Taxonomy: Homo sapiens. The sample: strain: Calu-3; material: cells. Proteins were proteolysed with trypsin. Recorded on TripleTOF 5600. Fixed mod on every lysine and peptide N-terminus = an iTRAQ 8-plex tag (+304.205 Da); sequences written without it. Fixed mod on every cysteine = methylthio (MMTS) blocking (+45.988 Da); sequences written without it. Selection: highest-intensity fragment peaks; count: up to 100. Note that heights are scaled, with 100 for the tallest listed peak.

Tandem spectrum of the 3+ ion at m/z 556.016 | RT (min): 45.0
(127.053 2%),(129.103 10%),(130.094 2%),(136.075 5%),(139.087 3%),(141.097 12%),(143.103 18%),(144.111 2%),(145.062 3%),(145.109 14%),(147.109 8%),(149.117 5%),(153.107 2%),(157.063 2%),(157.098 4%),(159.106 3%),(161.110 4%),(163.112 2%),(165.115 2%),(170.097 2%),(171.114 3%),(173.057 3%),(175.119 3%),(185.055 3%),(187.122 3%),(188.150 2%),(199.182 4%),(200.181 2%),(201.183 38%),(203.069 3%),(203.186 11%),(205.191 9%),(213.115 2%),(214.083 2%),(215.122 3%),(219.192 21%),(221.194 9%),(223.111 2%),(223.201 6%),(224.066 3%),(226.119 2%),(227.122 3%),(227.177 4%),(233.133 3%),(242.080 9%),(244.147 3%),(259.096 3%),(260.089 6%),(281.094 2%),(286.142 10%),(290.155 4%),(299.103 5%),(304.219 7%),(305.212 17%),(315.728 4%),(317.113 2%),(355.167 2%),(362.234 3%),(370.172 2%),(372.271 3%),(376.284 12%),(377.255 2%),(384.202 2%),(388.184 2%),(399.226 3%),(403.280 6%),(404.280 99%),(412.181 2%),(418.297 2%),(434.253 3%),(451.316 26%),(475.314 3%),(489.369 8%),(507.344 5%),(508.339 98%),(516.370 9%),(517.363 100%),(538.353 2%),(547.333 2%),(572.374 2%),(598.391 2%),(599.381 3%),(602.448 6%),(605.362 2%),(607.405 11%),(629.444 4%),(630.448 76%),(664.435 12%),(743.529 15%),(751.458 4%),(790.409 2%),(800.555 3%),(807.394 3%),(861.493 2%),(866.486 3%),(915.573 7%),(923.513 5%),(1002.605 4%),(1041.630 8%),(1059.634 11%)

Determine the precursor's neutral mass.
The neutral mass is 1665.026 Da, from (m/z − 1.00728) × 3.

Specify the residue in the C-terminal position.
Residue: lysine (K).

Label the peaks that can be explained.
{"internal-GV-CO": 129.103, "internal-SG": 145.062, "internal-GV": 157.098, "internal-LG": 171.114, "internal-GD": 173.057, "internal-II": 227.177, "internal-GDS": 260.089, "intact tag": 305.212, "a1": 376.284, "b1": 404.280, "y1": 451.316, "a2": 489.369, "y2": 508.339, "b2": 517.363, "a3": 602.448, "y3": 607.405, "b3": 630.448, "y4": 664.435, "b4": 743.529, "y5": 751.458, "b5": 800.555, "y6": 866.486, "b6": 915.573, "y7": 923.513, "b7": 1002.605, "b8-H2O": 1041.630, "b8": 1059.634}

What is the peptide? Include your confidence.
VIILGDSGVGK, 99%

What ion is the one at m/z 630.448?
m/z 630.448 = b3; the first 3 residues (VII), charge 1+.

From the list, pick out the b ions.
b1, b2, b3, b4, b5, b6, b7 and b8.

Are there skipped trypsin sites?
No site was missed.